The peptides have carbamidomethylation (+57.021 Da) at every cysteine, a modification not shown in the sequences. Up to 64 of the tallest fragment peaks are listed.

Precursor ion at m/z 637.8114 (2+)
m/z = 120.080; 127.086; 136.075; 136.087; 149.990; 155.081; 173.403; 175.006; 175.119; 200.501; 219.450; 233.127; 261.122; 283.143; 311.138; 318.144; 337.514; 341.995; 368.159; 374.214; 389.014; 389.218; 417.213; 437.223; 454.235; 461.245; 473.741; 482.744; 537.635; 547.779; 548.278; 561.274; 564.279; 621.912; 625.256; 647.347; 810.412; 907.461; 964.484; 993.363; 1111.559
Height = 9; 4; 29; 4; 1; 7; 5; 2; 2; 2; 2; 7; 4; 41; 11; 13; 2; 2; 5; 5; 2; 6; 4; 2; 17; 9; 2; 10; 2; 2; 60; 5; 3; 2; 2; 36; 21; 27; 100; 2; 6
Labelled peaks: y1 +R = 175.119; y4 +GAA = 374.214; y5 +S = 461.245; y6 +S = 548.278; y7 +V = 647.347; y8 +Y = 810.412; y9 +P = 907.461; y9++ = 454.235; y10 +G = 964.484; y10++ = 482.744; y11 +F = 1111.559; b2 +YF = 311.138; b3 +G = 368.159; y10-H2O++ = 473.741; a2 = 283.143; internal GP-CO = 127.086; internal GP = 155.081; internal PY-CO = 233.127; internal PY = 261.122; internal GPY = 318.144; internal GPYV = 417.213; Imm-F = 120.080; Imm-Y = 136.075
Sequences that fit:
1. YFGPYVSSGAAR 99%
PTMs: none | Theoretical neutral mass: 1273.6091 Da | Bond coverage: 9 of 11 | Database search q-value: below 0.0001 | Protein match: UvrABC system protein C (uvrC, A0A0D8FUS6) | Species: Ferrimicrobium acidiphilum | Neutral mass: 1273.608 Da | Order not fixed by the main ion series: G9-A11

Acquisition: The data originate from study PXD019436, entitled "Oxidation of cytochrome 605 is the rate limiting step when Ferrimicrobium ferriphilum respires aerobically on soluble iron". The sample derives from Ferrimicrobium acidiphilum DSM 19497. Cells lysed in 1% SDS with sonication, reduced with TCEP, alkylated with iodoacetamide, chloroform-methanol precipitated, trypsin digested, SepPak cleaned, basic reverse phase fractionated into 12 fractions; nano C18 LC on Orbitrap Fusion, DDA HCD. Experimental condition: strain: DSM 19497; material: cells. Proteins were cut into peptides with trypsin. The peptide ions were fragmented by HCD; the mass spectrometer was Orbitrap Fusion.